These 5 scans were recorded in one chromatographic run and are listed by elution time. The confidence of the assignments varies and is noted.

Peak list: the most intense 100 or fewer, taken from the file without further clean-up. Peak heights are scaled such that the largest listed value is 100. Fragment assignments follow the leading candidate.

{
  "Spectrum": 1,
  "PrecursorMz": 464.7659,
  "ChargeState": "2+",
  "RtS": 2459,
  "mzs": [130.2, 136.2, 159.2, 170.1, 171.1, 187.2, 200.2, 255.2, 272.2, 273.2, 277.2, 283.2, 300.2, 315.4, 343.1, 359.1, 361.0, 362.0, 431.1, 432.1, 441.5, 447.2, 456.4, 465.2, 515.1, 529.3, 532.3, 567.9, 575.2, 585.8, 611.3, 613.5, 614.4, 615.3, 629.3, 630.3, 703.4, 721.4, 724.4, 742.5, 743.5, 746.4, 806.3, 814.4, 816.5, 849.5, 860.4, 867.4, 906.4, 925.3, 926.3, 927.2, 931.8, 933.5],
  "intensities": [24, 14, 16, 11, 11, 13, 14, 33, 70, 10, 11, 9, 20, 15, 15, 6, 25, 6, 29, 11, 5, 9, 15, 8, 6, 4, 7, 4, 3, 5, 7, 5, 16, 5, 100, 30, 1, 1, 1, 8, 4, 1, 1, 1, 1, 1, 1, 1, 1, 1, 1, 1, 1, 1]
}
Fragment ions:
- 532.3: y5
- 629.3: y6 +P
- 315.4: y6++
- 742.5: y7 +L
- 300.2: b2 +WL
- 130.2: y1-NH3
- 515.1: y5-NH3
- 611.3: y6-H2O
- 272.2: a2
- 630.3: y6 isotope
- 743.5: y7 isotope
Potential peptides: {"WLPNGTLK": "75%", "something else": "25%"}

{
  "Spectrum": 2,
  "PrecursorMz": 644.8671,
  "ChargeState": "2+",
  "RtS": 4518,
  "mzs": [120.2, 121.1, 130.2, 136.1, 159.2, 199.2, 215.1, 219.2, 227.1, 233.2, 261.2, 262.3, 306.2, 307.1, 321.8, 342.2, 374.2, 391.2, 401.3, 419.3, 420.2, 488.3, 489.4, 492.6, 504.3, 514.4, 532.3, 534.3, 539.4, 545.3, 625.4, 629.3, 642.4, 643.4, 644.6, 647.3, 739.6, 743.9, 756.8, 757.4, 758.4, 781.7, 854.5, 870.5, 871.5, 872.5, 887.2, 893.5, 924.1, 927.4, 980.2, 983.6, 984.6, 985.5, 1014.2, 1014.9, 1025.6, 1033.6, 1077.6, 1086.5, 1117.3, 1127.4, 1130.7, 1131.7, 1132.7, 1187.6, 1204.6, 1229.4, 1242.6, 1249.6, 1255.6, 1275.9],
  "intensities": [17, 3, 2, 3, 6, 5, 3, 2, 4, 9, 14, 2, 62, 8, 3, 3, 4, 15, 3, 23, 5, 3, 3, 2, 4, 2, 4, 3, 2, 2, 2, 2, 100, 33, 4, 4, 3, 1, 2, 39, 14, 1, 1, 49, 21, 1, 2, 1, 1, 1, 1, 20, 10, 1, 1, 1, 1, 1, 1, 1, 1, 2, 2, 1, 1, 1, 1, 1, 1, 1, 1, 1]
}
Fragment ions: no ion series assigned
Potential peptides: none found

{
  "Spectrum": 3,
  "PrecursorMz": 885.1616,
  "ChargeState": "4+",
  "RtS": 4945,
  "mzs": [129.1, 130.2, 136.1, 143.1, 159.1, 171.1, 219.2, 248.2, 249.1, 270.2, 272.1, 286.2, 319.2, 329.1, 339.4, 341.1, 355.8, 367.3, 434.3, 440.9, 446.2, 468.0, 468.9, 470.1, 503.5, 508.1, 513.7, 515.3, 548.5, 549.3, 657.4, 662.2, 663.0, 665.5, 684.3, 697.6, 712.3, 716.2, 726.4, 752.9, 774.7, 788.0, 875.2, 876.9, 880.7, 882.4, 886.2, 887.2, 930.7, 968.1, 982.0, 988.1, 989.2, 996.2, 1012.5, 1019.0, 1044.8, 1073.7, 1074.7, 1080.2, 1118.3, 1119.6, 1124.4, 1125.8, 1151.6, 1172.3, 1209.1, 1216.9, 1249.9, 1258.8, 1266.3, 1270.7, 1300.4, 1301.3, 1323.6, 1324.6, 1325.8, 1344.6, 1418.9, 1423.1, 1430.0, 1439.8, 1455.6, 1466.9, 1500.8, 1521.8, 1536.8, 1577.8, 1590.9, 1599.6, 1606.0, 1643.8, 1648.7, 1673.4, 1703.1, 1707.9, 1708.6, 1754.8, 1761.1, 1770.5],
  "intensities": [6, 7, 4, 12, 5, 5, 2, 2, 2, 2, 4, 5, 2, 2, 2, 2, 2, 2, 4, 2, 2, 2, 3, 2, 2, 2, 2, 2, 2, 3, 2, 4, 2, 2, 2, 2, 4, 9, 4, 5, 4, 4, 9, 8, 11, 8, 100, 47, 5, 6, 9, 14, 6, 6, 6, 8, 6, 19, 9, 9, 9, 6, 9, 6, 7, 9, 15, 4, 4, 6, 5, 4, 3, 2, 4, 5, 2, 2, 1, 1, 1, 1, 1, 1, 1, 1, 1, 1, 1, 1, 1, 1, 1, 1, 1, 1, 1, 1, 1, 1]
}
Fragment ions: no ion series assigned
Potential peptides: unknown

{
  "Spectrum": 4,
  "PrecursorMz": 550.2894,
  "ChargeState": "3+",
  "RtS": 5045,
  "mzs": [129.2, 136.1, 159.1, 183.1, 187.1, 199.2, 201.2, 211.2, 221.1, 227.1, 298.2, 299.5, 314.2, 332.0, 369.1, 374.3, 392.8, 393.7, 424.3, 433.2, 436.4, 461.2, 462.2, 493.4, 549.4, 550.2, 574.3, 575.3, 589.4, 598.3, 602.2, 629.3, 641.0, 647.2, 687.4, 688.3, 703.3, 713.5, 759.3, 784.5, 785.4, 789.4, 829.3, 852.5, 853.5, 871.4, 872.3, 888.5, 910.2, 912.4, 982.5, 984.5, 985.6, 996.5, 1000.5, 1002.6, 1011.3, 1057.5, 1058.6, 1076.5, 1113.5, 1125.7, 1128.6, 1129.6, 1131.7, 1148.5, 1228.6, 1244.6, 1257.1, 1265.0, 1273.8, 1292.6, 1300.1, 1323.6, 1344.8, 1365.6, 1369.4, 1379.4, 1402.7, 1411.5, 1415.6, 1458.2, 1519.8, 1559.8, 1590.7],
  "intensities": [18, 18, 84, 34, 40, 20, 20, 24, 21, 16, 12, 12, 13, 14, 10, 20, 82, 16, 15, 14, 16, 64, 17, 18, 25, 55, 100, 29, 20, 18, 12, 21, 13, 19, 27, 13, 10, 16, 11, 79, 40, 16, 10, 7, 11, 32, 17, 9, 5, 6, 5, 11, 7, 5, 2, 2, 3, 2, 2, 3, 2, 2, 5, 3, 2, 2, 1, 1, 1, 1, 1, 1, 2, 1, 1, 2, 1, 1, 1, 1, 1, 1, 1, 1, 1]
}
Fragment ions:
- 374.3: y3 +QAR
- 461.2: y4 +S
- 574.3: y5 +I
- 687.4: y6 +I
- 784.5: y7 +P
- 392.8: y7++
- 871.4: y8 +S
- 436.4: y8++
- 984.5: y9 +L
- 1131.7: y10 +F
- 187.1: b2 +SV
- 433.2: b8++
- 853.5: y8-H2O
- 298.2: b3-H2O
- 647.2: b6-H2O
- 424.3: b8-H2O++
- 1057.5: b10-H2O
- 629.3: b12-H2O++
- 159.1: a2
- 462.2: y4 isotope
- 575.3: y5 isotope
- 688.3: y6 isotope
- 785.4: y7 isotope
- 872.3: y8 isotope
- 985.6: y9 isotope
Potential peptides: {"SVEDSFLSPIISQAR": "99%"}
Mods: none

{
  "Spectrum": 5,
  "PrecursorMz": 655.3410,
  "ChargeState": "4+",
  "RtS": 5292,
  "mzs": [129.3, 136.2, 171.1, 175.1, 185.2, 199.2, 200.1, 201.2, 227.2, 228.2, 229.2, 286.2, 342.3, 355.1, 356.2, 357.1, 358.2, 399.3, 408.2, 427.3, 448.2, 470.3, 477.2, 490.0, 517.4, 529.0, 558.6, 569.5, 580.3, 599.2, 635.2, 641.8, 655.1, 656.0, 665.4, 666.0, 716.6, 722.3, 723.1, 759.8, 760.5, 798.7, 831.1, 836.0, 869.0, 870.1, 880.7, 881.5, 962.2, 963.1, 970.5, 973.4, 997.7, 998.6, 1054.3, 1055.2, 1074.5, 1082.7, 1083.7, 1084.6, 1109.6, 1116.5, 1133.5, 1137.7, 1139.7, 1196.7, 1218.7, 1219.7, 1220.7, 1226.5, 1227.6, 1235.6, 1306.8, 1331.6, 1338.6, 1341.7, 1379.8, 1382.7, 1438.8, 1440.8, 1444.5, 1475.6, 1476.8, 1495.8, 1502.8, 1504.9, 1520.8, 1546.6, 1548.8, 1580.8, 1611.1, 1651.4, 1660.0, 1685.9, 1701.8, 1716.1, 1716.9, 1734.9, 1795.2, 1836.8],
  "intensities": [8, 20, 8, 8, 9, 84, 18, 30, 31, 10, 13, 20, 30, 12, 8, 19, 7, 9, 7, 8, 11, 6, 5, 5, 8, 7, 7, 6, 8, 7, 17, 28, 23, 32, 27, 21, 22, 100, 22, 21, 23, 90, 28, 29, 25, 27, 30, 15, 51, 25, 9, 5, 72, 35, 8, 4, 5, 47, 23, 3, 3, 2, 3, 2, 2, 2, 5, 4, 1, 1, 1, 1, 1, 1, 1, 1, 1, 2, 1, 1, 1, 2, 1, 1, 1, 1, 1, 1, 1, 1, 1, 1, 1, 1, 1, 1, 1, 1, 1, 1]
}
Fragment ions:
- 175.1: y1 +R
- 448.2: y4 +MAA
- 599.2: y10++
- 831.1: y14++
- 880.7: y15++ +V
- 962.2: y16++ +Y
- 641.8: y16+++
- 997.7: y17++ +A
- 665.4: y17+++
- 1054.3: y18++ +L
- 1082.7: y19++ +G
- 722.3: y19+++
- 759.8: y20+++ +I
- 1196.7: y21++ +D
- 836.0: y22+++ +L
- 227.2: b2 +IL
- 342.3: b3 +D
- 229.2: y2-NH3
- 199.2: a2
- 136.2: Y immonium
Potential peptides: {"ILDIGLAYVNHLVERGEYDMAAR": "98%"}
Mods: none

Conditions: The sample under study is from Mus musculus. Brain subcellular fractionation gave CHAPS-solubilised synaptic membranes; co-IP used anti-CTNND2 or IgG cross-linked to protein G magnetic beads; on-bead trypsin/LysC digestion; C18 StageTip desalting; LC-MS/MS on an Orbitrap Fusion. Recorded for this sample: strain: Swiss; material: brain synaptic membrane fraction; time: postnatal day 15. enzyme=trypsin. MS instrument: Orbitrap Fusion | fragmentation: HCD. MS2 resolution: low (0.5 m/z tolerance).